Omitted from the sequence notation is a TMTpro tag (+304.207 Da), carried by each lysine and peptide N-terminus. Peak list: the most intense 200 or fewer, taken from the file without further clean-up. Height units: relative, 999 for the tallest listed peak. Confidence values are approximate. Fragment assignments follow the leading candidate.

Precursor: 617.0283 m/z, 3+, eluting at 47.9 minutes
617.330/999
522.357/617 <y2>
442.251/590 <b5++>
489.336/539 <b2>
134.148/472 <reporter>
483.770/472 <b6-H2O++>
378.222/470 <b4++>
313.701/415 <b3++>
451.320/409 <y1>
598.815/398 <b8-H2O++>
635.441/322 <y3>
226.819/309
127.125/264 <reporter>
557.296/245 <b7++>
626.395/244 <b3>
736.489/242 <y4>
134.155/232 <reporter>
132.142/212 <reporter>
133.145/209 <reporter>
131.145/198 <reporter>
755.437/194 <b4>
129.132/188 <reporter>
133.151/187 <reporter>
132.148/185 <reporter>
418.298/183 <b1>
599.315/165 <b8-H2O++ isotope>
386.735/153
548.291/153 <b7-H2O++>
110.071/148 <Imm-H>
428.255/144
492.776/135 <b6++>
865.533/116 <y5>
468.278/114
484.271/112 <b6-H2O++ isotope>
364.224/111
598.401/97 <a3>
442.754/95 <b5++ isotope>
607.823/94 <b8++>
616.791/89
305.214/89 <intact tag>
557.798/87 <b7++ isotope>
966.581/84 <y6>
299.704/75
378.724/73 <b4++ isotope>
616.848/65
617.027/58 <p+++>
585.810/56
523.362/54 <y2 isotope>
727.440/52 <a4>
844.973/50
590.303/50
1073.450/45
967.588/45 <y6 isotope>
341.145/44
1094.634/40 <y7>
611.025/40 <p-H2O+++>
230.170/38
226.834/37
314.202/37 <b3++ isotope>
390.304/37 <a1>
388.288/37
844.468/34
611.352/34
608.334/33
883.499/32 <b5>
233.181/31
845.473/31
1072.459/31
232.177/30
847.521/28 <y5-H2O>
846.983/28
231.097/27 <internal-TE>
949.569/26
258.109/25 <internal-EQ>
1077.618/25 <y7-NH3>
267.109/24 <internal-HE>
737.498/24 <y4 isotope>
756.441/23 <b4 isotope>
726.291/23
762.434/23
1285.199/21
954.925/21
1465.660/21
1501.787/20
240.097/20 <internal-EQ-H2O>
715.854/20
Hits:
1. LAHEQTETLAK	0.99
Molecular formula: C69[13C]14H139N17[15N]4O25 | Monoisotopic mass: 1848.0602 Da | Intensity explained: 77% | Protein: Putative amidase (Bd2708, Q6MJR1) | Species: Bdellovibrio bacteriovorus | Residues the ladder does not order: none

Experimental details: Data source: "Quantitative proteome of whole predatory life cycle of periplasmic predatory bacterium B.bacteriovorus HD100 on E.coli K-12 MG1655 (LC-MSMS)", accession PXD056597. Sample organism: Bdellovibrio bacteriovorus HD100. Conditions of this sample: strain: HD100 and K-12 MG1655; material: cell pellet; genotype: wild type; medium: Ca/HEPES buffer. The peptides result from digestion with trypsin. The data come from Orbitrap Fusion Lumos.